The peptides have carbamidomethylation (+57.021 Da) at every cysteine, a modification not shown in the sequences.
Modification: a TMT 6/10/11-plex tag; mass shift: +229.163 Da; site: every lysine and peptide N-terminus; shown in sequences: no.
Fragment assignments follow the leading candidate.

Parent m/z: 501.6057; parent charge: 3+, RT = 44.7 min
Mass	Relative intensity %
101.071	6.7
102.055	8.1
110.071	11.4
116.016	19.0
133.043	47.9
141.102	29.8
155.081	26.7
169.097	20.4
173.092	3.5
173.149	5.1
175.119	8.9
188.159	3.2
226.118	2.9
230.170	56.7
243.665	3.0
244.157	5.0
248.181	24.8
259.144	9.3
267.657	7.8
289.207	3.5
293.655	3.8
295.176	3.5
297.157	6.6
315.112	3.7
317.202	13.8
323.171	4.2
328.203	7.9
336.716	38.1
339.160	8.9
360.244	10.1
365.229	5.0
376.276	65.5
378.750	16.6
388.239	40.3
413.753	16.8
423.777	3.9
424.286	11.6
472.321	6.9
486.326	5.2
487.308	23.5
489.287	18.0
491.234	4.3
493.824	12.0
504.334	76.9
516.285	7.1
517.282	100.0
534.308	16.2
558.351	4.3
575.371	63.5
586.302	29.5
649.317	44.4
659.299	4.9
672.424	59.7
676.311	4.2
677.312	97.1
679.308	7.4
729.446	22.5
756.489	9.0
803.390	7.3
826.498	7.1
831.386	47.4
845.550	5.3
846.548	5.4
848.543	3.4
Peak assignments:
376.28 y1 +K
504.33 y2 +Q
575.37 y3 +A
672.42 y4 +P
336.72 y4++
729.45 y5 +G
365.23 y5++
826.50 y6 +P
413.75 y6++
317.20 b1 +S
388.24 b2 +A
517.28 b3 +E
677.31 b4 +C
831.39 b6 +PG
486.33 y2-H2O
487.31 y2-NH3
244.16 y2-NH3++
328.20 y4-NH3++
659.30 b4-H2O
289.21 a1
360.24 a2
489.29 a3
649.32 a4
803.39 a6
141.10 int(PA-CO)
155.08 int(PG)
169.10 int(PA)
226.12 int(GPA)
297.16 int(PAQ)
315.11 int(CPG)
323.17 int(PGPA)
101.07 immonium Q
102.06 immonium E
133.04 immonium C(cam)
230.17 intact tag
Peptide matches:
#1 SAECPGPAQK [99%]
Modifications: only the fixed ones
Molecular formula: C58[13C]8H109N15[15N]2O20S
Theoretical neutral mass: 1501.7965 Da
Matched intensity: 79%
Cleavages seen: 9 of 9
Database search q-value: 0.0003
Taxon: Bos taurus
Order not shown by the fragments: none

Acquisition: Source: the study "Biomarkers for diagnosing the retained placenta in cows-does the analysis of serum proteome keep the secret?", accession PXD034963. Material from Bos taurus was analysed. Sample details: material: serum; time: 12-24 h after calving; mixed groups: retained placenta and physiologic puerperium samples plus pooled internal standard. For digestion, trypsin was used. These spectra were measured on Q Exactive.